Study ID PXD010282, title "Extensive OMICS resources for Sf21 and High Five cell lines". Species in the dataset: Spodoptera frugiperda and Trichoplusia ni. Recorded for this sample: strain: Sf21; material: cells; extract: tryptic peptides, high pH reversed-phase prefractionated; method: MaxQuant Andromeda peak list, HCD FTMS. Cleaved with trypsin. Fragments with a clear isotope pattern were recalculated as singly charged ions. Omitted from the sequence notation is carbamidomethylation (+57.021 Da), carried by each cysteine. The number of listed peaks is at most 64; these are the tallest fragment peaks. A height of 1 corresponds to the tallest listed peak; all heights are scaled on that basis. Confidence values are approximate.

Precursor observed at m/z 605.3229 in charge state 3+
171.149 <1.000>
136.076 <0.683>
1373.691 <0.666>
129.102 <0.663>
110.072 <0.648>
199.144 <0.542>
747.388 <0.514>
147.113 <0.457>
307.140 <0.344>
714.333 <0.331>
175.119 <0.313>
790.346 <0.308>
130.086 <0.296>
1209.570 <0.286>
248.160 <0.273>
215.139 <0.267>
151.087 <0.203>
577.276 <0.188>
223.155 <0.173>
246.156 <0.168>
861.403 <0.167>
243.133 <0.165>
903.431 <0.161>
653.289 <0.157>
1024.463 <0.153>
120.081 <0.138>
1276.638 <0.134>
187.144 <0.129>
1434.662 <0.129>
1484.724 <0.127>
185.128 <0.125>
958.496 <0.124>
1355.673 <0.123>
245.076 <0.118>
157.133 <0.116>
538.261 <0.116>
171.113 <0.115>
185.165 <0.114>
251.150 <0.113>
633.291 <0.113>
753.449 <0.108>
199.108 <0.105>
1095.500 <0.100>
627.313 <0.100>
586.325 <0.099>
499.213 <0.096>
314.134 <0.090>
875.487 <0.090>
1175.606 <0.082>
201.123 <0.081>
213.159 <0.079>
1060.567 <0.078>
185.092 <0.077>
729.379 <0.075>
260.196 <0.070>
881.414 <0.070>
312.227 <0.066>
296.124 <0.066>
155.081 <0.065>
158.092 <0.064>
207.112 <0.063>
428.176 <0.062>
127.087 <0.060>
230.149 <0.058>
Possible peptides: {"VVLEPTDNAKPTATETK": "99%"}
Mods: none | Calculated mass: 1812.9469 Da | Mass error: -0.0 ppm | Intensity explained: 43% | Cleavages seen: 9 of 16 | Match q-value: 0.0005 | Organism: Spodoptera frugiperda | Precursor neutral mass: 1812.947 Da
Peak identities: 129.102 -> y1-H2O; 130.086 -> y1-NH3; 147.113 -> y1; 171.149 -> a2; 199.144 -> b2; 230.149 -> y2-H2O; 248.160 -> y2; 296.124 -> PTD-H2O internal; 312.227 -> b3; 314.134 -> PTD internal; 428.176 -> PTDN internal; 499.213 -> PTDNA internal; 627.313 -> PTDNAK internal; 729.379 -> y7-H2O; 747.388 -> y7; 875.487 -> y8; 1060.567 -> y10; 1276.638 -> y12; 1355.673 -> y13-H2O; 1373.691 -> y13; 1484.724 -> y14-H2O